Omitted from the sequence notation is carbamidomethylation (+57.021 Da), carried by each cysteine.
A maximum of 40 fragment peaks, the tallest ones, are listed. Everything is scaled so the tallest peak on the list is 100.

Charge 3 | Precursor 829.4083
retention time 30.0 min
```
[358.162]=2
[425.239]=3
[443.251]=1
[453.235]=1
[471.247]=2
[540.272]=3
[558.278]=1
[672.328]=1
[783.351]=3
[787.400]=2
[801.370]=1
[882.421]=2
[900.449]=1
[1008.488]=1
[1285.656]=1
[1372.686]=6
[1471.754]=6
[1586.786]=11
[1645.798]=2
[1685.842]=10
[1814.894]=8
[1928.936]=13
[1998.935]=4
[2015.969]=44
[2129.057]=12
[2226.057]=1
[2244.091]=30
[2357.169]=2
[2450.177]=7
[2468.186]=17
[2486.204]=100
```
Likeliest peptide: EIDISNQ[Deamidated]VDVSNLRDPETDAVR (confidence 80%); EIDISN[Deamidated]QVDVSNLRDPETDAVR (confidence 15%)
Organism: Phytophthora nicotianae
Explained peaks (best match):
787.400  y7
1285.656  y11
1372.686  y12
1471.754  y13
1586.786  y14
1685.842  y15
1814.894  y16
1928.936  y17
2015.969  y18
1008.488  y18^2+
2129.057  y19
2244.091  y20
2357.169  y21
358.162  b3
471.247  b4
558.278  b5
672.328  b6
801.370  b7
1998.935  y18-NH3
2226.057  y20-H2O
453.235  b4-H2O
540.272  b5-H2O
783.351  b7-H2O
882.421  b8-H2O
443.251  a4
2486.204  parent

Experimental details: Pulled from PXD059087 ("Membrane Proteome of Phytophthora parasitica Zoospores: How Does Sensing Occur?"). organism=Phytophthora nicotianae. Digested with trypsin. These spectra were measured on timsTOF Pro.